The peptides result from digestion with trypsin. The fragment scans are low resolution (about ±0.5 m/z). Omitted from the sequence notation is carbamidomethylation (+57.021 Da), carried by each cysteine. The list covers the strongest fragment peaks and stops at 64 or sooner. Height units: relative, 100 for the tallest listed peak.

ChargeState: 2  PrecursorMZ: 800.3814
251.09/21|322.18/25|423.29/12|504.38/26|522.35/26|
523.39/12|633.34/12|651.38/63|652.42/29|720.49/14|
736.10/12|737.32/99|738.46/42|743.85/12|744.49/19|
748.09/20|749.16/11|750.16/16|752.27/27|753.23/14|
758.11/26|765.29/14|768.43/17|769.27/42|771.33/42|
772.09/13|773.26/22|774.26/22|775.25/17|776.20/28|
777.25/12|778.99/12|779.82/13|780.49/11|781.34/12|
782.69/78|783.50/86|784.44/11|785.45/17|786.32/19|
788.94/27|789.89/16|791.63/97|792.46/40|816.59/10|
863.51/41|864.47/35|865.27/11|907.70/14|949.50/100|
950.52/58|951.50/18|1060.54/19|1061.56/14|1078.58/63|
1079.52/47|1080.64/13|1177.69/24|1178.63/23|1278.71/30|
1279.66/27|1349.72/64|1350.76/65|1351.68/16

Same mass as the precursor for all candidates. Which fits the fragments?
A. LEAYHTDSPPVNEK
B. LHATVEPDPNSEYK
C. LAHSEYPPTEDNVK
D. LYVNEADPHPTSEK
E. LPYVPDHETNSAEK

Choice B (LHATVEPDPNSEYK). Count the b and y ions that match: 1 for A, 14 for B, 3 for C, 1 for D and 2 for E.

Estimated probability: 0.99
Fragment annotation: 737.32 [y6] | 949.50 [y8] | 1078.58 [y9] | 1177.69 [y10] | 1278.71 [y11] | 1349.72 [y12] | 743.85 [y13^2] | 251.09 [b2] | 322.18 [b3] | 423.29 [b4] | 522.35 [b5] | 651.38 [b6] | 863.51 [b8] | 1060.54 [y9-18] | 504.38 [b5-18] | 633.34 [b6-18] | 791.63 [prec-18^2] | 523.39 [b5+i] | 652.42 [b6+i] | 738.46 [y6+i] | 950.52 [y8+i] | 1061.56 [y9-18+i] | 1079.52 [y9+i] | 1279.66 [y11+i] | 1350.76 [y12+i]